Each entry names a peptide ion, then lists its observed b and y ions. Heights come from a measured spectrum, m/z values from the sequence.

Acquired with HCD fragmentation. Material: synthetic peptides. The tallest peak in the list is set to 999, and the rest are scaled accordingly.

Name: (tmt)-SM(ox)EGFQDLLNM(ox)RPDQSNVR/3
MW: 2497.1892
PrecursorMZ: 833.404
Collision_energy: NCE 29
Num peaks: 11
175.119 500 y1
317.202 166 b1
475.262 166 y4
486.254 83 y8^2+
603.321 999 y5
650.302 83 b4
729.878 250 y12^2+
797.370 166 b5
815.401 500 y7
1040.456 333 b7
1153.540 83 b8

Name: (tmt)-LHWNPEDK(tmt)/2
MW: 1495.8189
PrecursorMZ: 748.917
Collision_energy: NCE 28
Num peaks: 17
343.254 709 b1
359.203 20 y4^2+
376.276 999 y1
480.313 669 b2
491.303 180 y2
509.264 10 y6^2+
577.793 470 y7^2+
620.345 40 y3
666.393 350 b3
717.398 939 y4
780.435 559 b4
831.441 460 y5
877.488 10 b5
1006.531 60 b6
1017.520 320 y6
1121.558 310 b7
1154.579 250 y7

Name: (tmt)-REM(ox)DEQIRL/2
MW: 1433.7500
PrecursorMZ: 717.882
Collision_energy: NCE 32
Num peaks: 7
386.271 118 b1
515.314 59 b2
529.346 176 y4
652.335 411 b8^2+
658.388 999 y5
773.415 59 y6
777.376 411 b4

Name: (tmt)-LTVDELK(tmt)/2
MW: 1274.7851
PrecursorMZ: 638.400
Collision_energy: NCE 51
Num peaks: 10
343.254 999 b1
376.276 559 y1
444.302 659 b2
489.360 200 y2
543.370 130 b3
618.402 150 y3
658.397 689 b4
733.429 70 y4
787.440 100 b5
933.545 30 y6

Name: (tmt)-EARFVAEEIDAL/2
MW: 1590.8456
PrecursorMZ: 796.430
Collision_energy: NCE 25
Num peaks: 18
132.102 10 y1
203.139 30 y2
318.166 10 y3
359.213 30 b1
431.250 10 y4
516.787 60 b7^2+
581.309 120 b8^2+
581.809 40 y10^2+
637.851 150 b9^2+
695.364 999 b10^2+
730.883 519 b11^2+
832.488 10 b5
903.525 10 b6
1032.568 10 b7
1161.610 20 b8
1233.647 20 y11
1274.694 20 b9
1389.721 20 b10

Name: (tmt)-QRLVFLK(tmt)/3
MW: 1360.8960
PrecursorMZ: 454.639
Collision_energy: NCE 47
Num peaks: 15
120.081 999 F immonium
257.669 679 b2^2+
314.211 115 b3^2+
358.229 551 b1
363.745 128 b4^2+
376.276 871 y1
437.279 77 b5^2+
489.360 512 y2
493.821 26 b6^2+
514.330 90 b2
627.414 26 b3
636.428 282 y3
726.482 38 b4
735.497 64 y4
873.551 26 b5

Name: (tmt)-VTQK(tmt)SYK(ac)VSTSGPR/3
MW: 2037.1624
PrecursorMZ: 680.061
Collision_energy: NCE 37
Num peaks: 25
175.119 260 y1
272.172 130 y2
329.193 160 y3
329.239 609 b1
416.225 150 y4
430.286 200 b2
458.305 300 b4^2+
501.821 270 b5^2+
517.273 110 y5
558.345 110 b3
583.353 320 b6^2+
604.305 380 y6
668.405 999 b7^2+
703.373 310 y7
717.940 440 b8^2+
740.920 130 y11^2+
761.456 240 b9^2+
804.949 140 y12^2+
811.980 90 b10^2+
855.473 699 y13^2+
873.479 210 y8
884.006 110 b12^2+
932.533 180 b13^2+
1036.542 120 y9
1123.574 200 y10

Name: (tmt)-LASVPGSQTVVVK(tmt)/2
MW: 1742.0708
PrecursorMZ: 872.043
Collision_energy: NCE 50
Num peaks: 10
343.254 949 b1
376.276 250 y1
414.291 999 b2
475.344 130 y2
501.323 849 b3
574.413 70 y3
600.392 200 b4
673.481 20 y4
754.466 30 b6
841.498 10 b7

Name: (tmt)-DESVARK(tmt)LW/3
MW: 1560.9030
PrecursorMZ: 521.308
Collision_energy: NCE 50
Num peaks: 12
205.097 130 y1
318.181 40 y2
345.197 529 b1
444.243 130 b6^2+
451.792 70 y5^2+
474.240 629 b2
561.272 999 b3
609.364 120 y8^2+
660.340 340 b4
675.439 110 y3
731.377 170 b5
887.478 130 b6

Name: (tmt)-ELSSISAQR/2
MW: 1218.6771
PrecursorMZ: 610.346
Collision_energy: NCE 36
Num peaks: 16
175.119 869 y1
303.178 80 y2
359.213 729 b1
374.215 100 y3
461.247 150 y4
472.297 320 b2
559.329 360 b3
574.331 100 y5
646.361 999 b4
661.363 160 y6
748.395 370 y7
759.445 400 b5
846.477 500 b6
861.479 569 y8
917.514 180 b7
1045.573 220 b8

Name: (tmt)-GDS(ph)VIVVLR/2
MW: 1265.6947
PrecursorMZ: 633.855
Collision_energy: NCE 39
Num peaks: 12
175.119 999 y1
287.192 60 b1
288.203 140 y2
387.271 160 y3
402.219 390 b2
486.340 150 y4
569.217 30 b3
599.424 110 y5
698.492 150 y6
781.369 110 b5
865.491 30 y7
880.438 100 b6